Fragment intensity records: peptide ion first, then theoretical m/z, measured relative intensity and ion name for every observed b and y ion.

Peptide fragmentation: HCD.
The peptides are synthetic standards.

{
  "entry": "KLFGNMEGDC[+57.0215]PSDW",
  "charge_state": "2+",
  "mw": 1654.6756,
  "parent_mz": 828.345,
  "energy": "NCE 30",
  "data": [[205.097,0.52,"y1"],[242.186,0.10,"b2"],[320.124,0.71,"y2"],[389.255,0.13,"b3"],[407.156,0.08,"y3"],[410.705,0.01,"b7^2"],[439.215,0.01,"b8^2"],[446.276,0.04,"b4"],[496.729,0.05,"b9^2"],[504.209,1.00,"y4"],[560.319,0.05,"b5"],[576.744,0.02,"b10^2"],[625.271,0.01,"b11^2"],[664.240,0.13,"y5"],[668.787,0.01,"b12^2"],[691.360,0.12,"b6"],[726.300,0.01,"b13^2"],[820.402,0.20,"b7"],[836.288,0.01,"y7"],[877.424,0.06,"b8"],[965.331,0.02,"y8"],[992.451,0.33,"b9"],[1096.371,0.01,"y9"],[1152.481,0.49,"b10"],[1210.414,0.01,"y10"],[1249.534,0.01,"b11"],[1267.435,0.01,"y11"],[1336.566,0.10,"b12"],[1414.504,0.01,"y12"],[1451.593,0.18,"b13"]]
}

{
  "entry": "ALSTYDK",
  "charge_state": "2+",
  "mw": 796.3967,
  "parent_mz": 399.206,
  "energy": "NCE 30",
  "data": [[147.113,0.36,"y1"],[185.128,0.27,"b2"],[262.140,0.34,"y2"],[373.208,0.05,"b4"],[425.203,0.32,"y3"],[526.251,0.15,"y4"],[613.283,1.00,"y5"],[726.367,0.09,"y6"]]
}

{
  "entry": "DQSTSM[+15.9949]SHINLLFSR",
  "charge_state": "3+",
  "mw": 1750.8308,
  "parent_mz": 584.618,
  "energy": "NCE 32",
  "data": [[175.119,0.14,"y1"],[244.093,0.64,"b2"],[262.151,0.13,"y2"],[331.125,0.06,"b3"],[409.219,0.36,"y3"],[500.290,0.13,"y8^2"],[522.303,0.25,"y4"],[543.806,0.15,"y9^2"],[617.324,0.15,"y10^2"],[635.388,0.12,"y5"],[660.840,0.43,"y11^2"],[711.364,0.42,"y12^2"],[749.430,0.51,"y6"],[754.880,1.00,"y13^2"],[862.515,0.32,"y7"],[999.573,0.16,"y8"],[1086.605,0.16,"y9"]]
}

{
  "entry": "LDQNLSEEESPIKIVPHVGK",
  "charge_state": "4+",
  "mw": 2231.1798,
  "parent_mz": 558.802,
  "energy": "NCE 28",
  "data": [[147.113,0.02,"y1"],[204.134,0.10,"y2"],[229.118,0.22,"b2"],[269.161,0.09,"y5^2"],[303.203,0.12,"y3"],[357.177,0.13,"b3"],[363.238,0.06,"y10^3"],[375.237,0.01,"y7^2"],[392.248,0.09,"y11^3"],[439.285,0.01,"y8^2"],[440.262,0.05,"y4"],[471.220,0.51,"b4"],[478.277,0.02,"y13^3"],[495.827,0.01,"y9^2"],[537.314,0.66,"y5"],[550.302,0.26,"y15^3"],[584.304,0.32,"b5"],[587.869,0.33,"y11^2"],[587.996,0.06,"y16^3"],[636.383,0.08,"y6"],[652.390,0.29,"y12^2"],[668.697,0.06,"y18^3"],[671.336,0.06,"b6"],[696.032,0.07,"b19^3"],[716.912,0.90,"y13^2"],[749.467,0.07,"y7"],[781.433,0.97,"y14^2"],[798.909,0.02,"b14^2"],[800.378,0.02,"b7"],[824.949,1.00,"y15^2"],[877.562,0.05,"y8"],[881.491,0.13,"y16^2"],[938.512,0.14,"y17^2"],[1087.699,0.04,"y10"]]
}

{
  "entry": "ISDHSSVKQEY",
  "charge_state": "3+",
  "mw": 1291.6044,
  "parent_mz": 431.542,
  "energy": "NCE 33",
  "data": [[182.081,1.00,"y1"],[201.123,0.07,"b2"],[227.108,0.04,"b4^2"],[311.124,0.07,"y2"],[439.182,0.14,"y3"],[453.209,0.06,"b4"],[489.238,0.47,"y8^2"],[540.241,0.03,"b5"],[546.751,0.08,"y9^2"],[556.273,0.02,"b10^2"],[567.277,0.52,"y4"],[590.267,0.55,"y10^2"],[627.273,0.05,"b6"],[666.346,0.07,"y5"],[726.342,0.06,"b7"],[753.378,0.13,"y6"],[840.410,0.24,"y7"],[977.469,0.03,"y8"]]
}

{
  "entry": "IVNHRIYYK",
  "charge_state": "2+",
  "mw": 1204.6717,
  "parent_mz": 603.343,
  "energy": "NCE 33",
  "data": [[147.113,0.30,"y1"],[213.160,0.23,"b2"],[310.176,0.38,"y2"],[310.685,0.12,"b5^2"],[327.203,0.04,"b3"],[367.227,0.12,"b6^2"],[440.245,0.12,"y6^2"],[448.759,0.20,"b7^2"],[473.239,0.10,"y3"],[497.267,0.46,"y7^2"],[530.290,0.15,"b8^2"],[546.801,0.42,"y8^2"],[586.324,0.09,"y4"],[620.363,0.21,"b5"],[733.447,0.12,"b6"],[742.425,0.17,"y5"],[879.484,0.40,"y6"],[896.510,0.30,"b7"],[993.526,1.00,"y7"],[1059.573,0.16,"b8"],[1092.595,0.19,"y8"]]
}

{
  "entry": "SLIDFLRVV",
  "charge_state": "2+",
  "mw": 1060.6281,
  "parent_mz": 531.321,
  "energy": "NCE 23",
  "data": [[118.086,0.04,"y1"],[201.123,0.61,"b2"],[217.155,0.06,"y2"],[314.207,0.14,"b3"],[373.256,0.09,"y3"],[423.248,0.07,"b7^2"],[429.234,0.09,"b4"],[431.263,0.22,"y7^2"],[472.782,0.04,"b8^2"],[486.340,0.18,"y4"],[633.408,0.32,"y5"],[748.435,1.00,"y6"],[845.488,0.08,"b7"],[861.519,0.87,"y7"],[944.556,0.04,"b8"]]
}

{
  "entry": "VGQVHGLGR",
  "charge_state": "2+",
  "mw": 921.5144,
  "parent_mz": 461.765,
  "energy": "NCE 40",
  "data": [[157.097,0.04,"b2"],[175.119,0.91,"y1"],[232.140,0.21,"y2"],[289.656,0.02,"b6^2"],[345.224,0.10,"y3"],[539.305,0.02,"y5"],[578.305,0.67,"b6"],[691.389,0.25,"b7"],[748.410,0.24,"b8"],[766.432,1.00,"y7"]]
}

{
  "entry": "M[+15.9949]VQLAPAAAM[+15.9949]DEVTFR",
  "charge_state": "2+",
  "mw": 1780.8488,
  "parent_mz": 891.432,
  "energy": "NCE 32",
  "data": [[175.119,0.13,"y1"],[247.111,0.30,"b2"],[322.187,0.09,"y2"],[375.170,0.86,"b3"],[423.235,0.06,"y3"],[488.254,0.31,"b4"],[522.303,0.07,"y4"],[559.291,0.11,"b5"],[651.346,0.23,"y5"],[984.445,0.08,"y8"],[1055.483,0.08,"y9"],[1126.520,0.07,"y10"],[1223.573,1.00,"y11"],[1294.610,0.23,"y12"],[1407.694,0.13,"y13"]]
}